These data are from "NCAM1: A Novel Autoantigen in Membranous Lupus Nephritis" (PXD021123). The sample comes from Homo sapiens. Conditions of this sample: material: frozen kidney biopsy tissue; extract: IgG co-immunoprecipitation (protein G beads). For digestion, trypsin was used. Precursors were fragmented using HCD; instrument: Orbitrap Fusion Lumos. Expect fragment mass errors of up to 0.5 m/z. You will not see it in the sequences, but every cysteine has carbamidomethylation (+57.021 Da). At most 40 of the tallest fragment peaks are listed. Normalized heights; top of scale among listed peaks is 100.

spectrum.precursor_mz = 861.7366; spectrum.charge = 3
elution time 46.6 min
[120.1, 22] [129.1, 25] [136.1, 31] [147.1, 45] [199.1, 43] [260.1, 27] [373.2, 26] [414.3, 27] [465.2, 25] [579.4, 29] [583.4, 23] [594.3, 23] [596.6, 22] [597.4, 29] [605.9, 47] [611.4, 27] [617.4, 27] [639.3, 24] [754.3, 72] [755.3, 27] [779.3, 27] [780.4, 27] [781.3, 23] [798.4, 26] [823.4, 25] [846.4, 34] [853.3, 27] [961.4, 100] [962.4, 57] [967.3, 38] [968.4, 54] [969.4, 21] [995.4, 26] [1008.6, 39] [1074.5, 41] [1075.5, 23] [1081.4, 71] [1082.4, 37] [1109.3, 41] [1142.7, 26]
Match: KFSTM(+15.99)PFLFCNINNVCNFASR (long shot, 35%)
Neutral mass: 2582.188 Da
Explained peaks: {"F immonium": 120.1, "y5": 594.3, "b5": 611.4, "y6": 754.3, "y6 isotope": 755.3, "y7": 853.3, "y8": 967.3, "b8": 968.4, "b8 isotope": 969.4, "b16++": 995.4, "y9": 1081.4, "y9 isotope": 1082.4}